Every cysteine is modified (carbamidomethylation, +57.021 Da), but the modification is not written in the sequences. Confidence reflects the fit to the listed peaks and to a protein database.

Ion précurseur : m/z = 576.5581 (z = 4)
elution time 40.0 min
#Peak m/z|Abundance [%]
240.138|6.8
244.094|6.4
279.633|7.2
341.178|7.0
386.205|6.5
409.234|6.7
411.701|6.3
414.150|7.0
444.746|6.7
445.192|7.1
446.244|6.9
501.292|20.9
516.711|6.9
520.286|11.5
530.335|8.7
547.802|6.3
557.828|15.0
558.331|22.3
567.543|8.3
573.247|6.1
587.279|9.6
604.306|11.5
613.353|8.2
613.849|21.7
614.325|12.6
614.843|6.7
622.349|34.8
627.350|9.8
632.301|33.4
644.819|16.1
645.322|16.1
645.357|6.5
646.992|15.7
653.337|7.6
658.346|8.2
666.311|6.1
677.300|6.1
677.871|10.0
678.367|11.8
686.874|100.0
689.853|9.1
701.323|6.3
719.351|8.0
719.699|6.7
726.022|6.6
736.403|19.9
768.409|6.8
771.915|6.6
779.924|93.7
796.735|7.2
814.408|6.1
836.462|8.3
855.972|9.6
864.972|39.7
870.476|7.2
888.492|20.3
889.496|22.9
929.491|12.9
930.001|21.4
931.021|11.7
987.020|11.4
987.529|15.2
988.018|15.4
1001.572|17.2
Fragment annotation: 530.335 is y4, 645.357 is y5, 888.492 is y7, 444.746 is y7++, 1001.572 is y8, 501.292 is y8++, 557.828 is y9++, 622.349 is y10++, 686.874 is y11++, 736.403 is y12++, 779.924 is y13++, 520.286 is y13+++, 836.462 is y14++, 864.972 is y15++, 929.491 is y16++, 446.244 is b4, 632.301 is b6, 627.350 is y5-H2O, 870.476 is y7-H2O, 613.353 is y10-H2O++, 613.849 is y10-NH3++, 677.871 is y11-H2O++, 678.367 is y11-NH3++, 855.972 is y15-H2O++, 814.408 is b8-H2O, 604.306 is a6, 768.409 is precursor+++, 445.192 is internal SVEE, 889.496 is y7 isotope, 930.001 is y16++ isotope
Top candidate: IAFNEGISVEELLDKDNLKR
How sure: high, 99%
Elemental formula: C101H167N27O34
Calculated mass: 2302.2169 Da
Cleavages seen: 12 of 19
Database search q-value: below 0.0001
Residues whose order the peaks leave open: I1-N4, D14-K15, N17-R20

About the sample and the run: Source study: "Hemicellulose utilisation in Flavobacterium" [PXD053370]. Taxonomy: Flavobacterium sp. F52. Conditions of this sample: strain: DSM2064 (UW101); material: whole cells; medium: minimal A medium with xyloglucan. The protease used was trypsin. Spectra from Orbitrap Fusion.